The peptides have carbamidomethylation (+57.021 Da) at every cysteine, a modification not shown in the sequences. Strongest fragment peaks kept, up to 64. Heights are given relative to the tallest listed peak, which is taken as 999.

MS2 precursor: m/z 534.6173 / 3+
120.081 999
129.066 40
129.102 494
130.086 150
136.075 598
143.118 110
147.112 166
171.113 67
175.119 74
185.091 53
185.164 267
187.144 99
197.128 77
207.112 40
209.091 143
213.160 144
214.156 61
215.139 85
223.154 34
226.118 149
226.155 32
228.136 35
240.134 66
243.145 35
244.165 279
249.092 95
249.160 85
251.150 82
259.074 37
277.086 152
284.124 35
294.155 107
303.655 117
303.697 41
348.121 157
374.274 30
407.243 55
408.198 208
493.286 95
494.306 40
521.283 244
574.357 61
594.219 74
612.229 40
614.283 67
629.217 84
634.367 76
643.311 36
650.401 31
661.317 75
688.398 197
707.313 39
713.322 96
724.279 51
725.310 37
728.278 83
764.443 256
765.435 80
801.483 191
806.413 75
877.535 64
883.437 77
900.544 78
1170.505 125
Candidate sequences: {"M(ox)EAYTLINGVHIPK": "99%"}
Chemical formula: C72H116N18O21S | Monoisotopic mass: 1600.8283 Da | Mass error: +1.1 ppm | Explained intensity: 42% | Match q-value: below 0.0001 | Taxon: Streptococcus mutans
Annotated peaks:
mz,ion
147.112,y1+
244.165,y2+
494.306,y4+
650.401,y6+
764.443,y7+
877.535,y8+
277.086,b2+
348.121,b3+
612.229,b5+
725.310,b6+
129.102,y1-H2O+
130.086,y1-NH3+
226.155,y2-H2O+
259.074,b2-H2O+
284.124,b3-CH4SO+
594.219,b5-H2O+
661.317,b6-CH4SO+
707.313,b6-H2O+
614.283,b11-H2O++
249.092,a2+
294.155,int(GVH)
407.243,int(GVHI)
408.198,int(NGVH)
136.075,immonium Y

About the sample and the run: Origin (species): Streptococcus mutans serotype C. The sample: material: cytoplasmic membrane; medium: Terleckyj defined medium; genotype: wild type. Protein digestion was performed with trypsin. Acquisition instrument: Q Exactive HF.